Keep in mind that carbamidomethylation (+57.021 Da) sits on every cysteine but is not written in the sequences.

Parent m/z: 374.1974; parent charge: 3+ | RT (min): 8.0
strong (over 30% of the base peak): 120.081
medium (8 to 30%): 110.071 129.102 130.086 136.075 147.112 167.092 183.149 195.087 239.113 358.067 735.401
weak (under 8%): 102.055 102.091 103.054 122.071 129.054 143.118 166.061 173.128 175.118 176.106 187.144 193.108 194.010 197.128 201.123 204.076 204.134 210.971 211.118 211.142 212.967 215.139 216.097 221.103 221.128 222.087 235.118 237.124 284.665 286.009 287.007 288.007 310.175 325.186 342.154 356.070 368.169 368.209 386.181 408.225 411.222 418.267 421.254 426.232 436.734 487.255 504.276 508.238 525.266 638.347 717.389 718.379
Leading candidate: FTHPINTYK
Probability: 0.99
Modifications: none
Theoretical neutral mass: 1119.5713 Da
Mass error: -0.8 ppm
From protein: RRM domain-containing protein (DDB_G0275365, Q553T2)
Position in protein: 472-480
Fragment assignments: {"Imm-H": 110.071, "Imm-F": 120.081, "y1-H2O": 129.102, "y1-NH3": 130.086, "Imm-Y": 136.075, "y1": 147.112, "internal-PI-CO": 183.149, "internal-TH-CO": 211.118, "internal-PI": 211.142, "internal-NT": 216.097, "internal-TH-H2O": 221.103, "a2": 221.128, "internal-HP": 235.118, "internal-TH": 239.113, "y2": 310.175, "internal-PIN": 325.186, "b3-H2O": 368.169, "b3": 386.181, "y3": 411.222, "internal-PINT": 426.232, "y7²⁺": 436.734, "y8²⁺": 487.255, "y4-NH3": 508.238, "y4": 525.266, "y5": 638.347, "y6-H2O": 717.389, "y6-NH3": 718.379, "y6": 735.401}

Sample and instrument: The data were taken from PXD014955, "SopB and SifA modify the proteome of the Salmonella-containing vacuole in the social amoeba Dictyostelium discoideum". The study's record names Dictyostelium discoideum and Salmonella enterica subsp. enterica serovar Typhimurium str. 14028S. Recorded for this sample: fraction: gel slice 4. Peptides were produced with trypsin as the protease. For these measurements the instrument was Q Exactive and fragmentation was done by HCD.